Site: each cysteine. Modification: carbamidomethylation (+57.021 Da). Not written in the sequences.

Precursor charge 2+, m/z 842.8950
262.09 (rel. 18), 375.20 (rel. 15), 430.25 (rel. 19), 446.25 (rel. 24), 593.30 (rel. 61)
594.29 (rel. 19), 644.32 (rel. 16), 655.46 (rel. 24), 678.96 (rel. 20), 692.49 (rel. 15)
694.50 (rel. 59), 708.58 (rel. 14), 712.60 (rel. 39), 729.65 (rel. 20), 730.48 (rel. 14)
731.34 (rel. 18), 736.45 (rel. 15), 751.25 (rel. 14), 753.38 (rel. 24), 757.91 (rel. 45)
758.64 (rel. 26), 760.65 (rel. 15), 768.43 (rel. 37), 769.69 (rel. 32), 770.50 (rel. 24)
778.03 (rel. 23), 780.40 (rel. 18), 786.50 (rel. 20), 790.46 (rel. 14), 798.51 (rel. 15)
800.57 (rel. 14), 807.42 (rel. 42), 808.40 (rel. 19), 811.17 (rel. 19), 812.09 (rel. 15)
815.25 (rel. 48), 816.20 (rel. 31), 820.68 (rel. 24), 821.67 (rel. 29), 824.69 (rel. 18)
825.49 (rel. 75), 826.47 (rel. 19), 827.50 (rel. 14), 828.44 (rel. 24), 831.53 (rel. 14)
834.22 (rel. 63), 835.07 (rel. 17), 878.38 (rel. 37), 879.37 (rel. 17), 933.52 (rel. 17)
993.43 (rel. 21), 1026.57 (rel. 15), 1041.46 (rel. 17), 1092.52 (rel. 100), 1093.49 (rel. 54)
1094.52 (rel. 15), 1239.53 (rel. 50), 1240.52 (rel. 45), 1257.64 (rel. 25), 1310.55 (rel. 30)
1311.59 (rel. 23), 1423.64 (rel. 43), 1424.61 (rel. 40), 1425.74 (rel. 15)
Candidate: DVDKWSFDVFALNE [secure, 99%]
Calculated monoisotopic mass: 1683.7781 Da
Mass error: -1.5 ppm
Matched intensity: 48%
Backbone bonds with an ion: 8 of 13
Precursor neutral mass: 1683.775 Da
Peak annotations: 262.09 y2, 375.20 y3, 446.25 y4, 593.30 y5, 692.49 y6, 807.42 y7, 1041.46 y9, 644.32 b5, 731.34 b6, 878.38 b7, 993.43 b8, 1092.52 b9, 1239.53 b10, 1310.55 b11, 1423.64 b12, 712.60 b12^2+, 430.25 a4, 834.22 parent-H2O^2+, 594.29 y5 iso1, 808.40 y7 iso1, 879.37 b7 iso1, 1093.49 b9 iso1, 1240.52 b10 iso1, 1311.59 b11 iso1, 1424.61 b12 iso1

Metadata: Recorded for this sample: run type: standard; material: synthetic tryptic peptide pool. The peptide ions were fragmented by CID; the mass spectrometer was Orbitrap Fusion ETD. Fragment masses are of low resolution, good to about 0.5 m/z. The peptides are synthetic standards.